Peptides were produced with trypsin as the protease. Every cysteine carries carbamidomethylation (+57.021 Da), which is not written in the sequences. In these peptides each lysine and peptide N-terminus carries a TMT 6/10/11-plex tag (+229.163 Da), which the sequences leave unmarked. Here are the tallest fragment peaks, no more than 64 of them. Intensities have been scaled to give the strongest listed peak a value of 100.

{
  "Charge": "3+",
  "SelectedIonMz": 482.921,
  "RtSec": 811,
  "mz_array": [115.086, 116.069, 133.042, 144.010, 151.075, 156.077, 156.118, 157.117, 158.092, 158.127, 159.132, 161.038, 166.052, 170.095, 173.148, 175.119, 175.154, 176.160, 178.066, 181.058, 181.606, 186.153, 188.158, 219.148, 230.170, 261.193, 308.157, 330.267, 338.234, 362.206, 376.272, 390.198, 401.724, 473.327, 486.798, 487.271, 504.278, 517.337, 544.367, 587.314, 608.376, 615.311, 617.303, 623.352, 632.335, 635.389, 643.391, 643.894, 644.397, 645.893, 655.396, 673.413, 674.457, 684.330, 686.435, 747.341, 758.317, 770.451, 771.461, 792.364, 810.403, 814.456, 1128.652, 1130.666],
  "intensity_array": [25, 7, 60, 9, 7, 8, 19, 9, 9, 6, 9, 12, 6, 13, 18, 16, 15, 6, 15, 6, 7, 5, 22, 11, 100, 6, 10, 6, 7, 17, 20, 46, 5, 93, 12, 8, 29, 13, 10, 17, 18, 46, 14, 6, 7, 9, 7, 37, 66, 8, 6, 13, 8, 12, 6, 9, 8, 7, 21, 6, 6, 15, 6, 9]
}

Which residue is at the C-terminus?
That is lysine (K).

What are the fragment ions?
133.042 imm(C(cam))
230.170 whole tag
362.206 a1
376.272 y1
390.198 b1
473.327 y2
544.367 y3
587.314 a3
615.311 b3
655.396 y4-NH3
758.317 b4-NH3

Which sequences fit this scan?
CPQCQAPK (highly likely, 95%)

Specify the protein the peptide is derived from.
Rubredoxin-like domain-containing protein (HaLaN_13290, A0A699Z5F8, Haematococcus lacustris), residues 213 to 220 (other genes whose proteins hold it: 1).